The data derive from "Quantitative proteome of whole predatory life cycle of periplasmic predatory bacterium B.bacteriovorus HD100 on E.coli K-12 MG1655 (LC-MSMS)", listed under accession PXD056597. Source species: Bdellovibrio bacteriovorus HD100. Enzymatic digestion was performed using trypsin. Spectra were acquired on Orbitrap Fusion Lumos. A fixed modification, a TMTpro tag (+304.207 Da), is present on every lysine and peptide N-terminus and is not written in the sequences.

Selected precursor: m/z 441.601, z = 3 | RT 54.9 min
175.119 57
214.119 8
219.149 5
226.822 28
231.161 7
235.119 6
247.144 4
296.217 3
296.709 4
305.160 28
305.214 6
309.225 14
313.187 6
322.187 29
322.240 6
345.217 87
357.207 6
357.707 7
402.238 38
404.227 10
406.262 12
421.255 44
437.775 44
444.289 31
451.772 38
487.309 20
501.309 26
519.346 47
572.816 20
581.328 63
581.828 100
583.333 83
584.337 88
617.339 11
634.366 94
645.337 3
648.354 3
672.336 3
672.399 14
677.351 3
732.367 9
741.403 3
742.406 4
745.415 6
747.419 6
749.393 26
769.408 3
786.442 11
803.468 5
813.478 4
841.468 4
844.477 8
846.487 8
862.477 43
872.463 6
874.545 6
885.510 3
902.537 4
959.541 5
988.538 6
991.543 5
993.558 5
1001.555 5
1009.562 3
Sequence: RLDNVVFR (0.99)
PTMs: only the fixed ones | Calculated monoisotopic mass: 1321.7791 Da | Explained intensity: 48% | Cleavages seen: 7 of 7 | Taxon: Bdellovibrio bacteriovorus
Matched peaks:
ion	m/z
y5	634.366
b3++	345.217
y1	175.119
y3	421.255
y7	862.477
b5++	451.772
b4++	402.238
y2	322.187
y2-NH3	305.160
b6++	501.309
y6	749.393
b3-NH3	672.399
b4-NH3	786.442
y5-NH3	617.339
y3-NH3	404.227
y6-NH3	732.367
NV internal	214.119
b1++	231.161
a5	874.545
cleaved tag	305.214
NVV internal	313.187
b4	803.468
VF-CO internal	219.149
VF internal	247.144
b5	902.537
b5-NH3	885.510